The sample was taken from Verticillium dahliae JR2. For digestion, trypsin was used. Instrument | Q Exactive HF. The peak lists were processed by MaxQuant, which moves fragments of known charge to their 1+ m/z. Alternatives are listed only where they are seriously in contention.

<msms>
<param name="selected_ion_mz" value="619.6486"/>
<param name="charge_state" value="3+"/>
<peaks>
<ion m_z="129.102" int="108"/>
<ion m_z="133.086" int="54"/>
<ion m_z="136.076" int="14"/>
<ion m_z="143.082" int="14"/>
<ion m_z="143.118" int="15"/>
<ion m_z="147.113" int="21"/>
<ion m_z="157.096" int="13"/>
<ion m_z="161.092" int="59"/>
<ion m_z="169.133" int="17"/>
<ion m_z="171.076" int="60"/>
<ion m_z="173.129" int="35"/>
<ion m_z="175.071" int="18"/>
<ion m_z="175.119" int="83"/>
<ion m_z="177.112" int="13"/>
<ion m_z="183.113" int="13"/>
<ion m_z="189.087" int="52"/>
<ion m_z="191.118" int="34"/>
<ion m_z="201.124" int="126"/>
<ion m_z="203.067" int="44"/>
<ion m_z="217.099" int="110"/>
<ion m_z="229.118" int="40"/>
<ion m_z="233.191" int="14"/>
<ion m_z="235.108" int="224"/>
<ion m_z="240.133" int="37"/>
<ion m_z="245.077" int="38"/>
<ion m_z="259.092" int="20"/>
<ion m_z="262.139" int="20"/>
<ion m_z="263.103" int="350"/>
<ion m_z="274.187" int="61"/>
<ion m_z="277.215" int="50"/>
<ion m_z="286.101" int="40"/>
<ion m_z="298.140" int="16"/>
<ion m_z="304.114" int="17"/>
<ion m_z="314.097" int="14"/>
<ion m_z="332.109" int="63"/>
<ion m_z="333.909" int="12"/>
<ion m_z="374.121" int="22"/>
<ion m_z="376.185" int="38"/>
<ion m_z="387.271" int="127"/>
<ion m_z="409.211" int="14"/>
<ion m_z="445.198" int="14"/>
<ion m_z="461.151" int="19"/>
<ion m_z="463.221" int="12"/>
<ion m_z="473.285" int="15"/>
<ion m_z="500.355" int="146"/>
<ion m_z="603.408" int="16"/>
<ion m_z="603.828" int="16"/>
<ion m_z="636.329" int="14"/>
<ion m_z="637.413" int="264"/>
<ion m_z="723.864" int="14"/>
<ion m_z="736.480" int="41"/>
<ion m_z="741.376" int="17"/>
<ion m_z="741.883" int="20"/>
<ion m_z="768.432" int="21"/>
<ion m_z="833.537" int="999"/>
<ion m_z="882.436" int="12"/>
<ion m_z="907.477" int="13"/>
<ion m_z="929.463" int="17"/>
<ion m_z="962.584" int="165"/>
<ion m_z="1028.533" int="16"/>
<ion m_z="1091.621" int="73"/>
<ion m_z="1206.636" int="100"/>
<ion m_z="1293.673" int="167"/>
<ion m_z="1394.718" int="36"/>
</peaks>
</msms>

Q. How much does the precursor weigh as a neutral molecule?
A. 1855.924 Da [(m/z − 1.00728) × 3].

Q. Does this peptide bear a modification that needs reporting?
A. No, nothing to report.

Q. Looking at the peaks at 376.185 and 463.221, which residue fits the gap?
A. Gap of 87.036 observed, consistent with residue mass 87.032 for serine (S).

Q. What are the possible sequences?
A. FDLSTSDEEPVHLIVR
Reliability: near certain

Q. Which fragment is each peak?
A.
* 161.092 = internal-ST-CO
* 171.076 = internal-ST-H2O
* 173.129 = internal-LS-CO
* 175.071 = internal-SD-CO
* 175.119 = y_1
* 183.113 = internal-LS-H2O
* 189.087 = internal-ST
* 201.124 = internal-LS
* 203.067 = internal-SD
* 229.118 = internal-DL
* 235.108 = a_2
* 245.077 = internal-DE
* 259.092 = internal-EE
* 263.103 = b_2
* 274.187 = y_2
* 286.101 = internal-TSD-H2O
* 304.114 = internal-TSD
* 314.097 = internal-SDE-H2O
* 332.109 = internal-SDE
* 374.121 = internal-DEE
* 376.185 = b_3
* 387.271 = y_3
* 461.151 = internal-SDEE
* 463.221 = b_4
* 473.285 = y_8-NH3 2+
* 500.355 = y_4
* 603.828 = y_10 2+
* 637.413 = y_5
* 736.480 = y_6
* 741.376 = y_13 2+
* 741.883 = y_13 2+ iso1
* 833.537 = y_7
* 962.584 = y_8
* 1091.621 = y_9
* 1206.636 = y_10
* 1293.673 = y_11
* 1394.718 = y_12

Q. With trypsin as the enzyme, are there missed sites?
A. None were missed.

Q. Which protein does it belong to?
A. Eukaryotic translation initiation factor 3 subunit D (VDGE_03213, A0A444RJ88), residues 391 to 406; the same sequence is also encoded elsewhere (other genes: 1).

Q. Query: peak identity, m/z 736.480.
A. That peak, m/z 736.480, is y_6: the last 6 residues (VHLIVR), charge 1+.

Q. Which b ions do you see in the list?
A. b2, b3 and b4.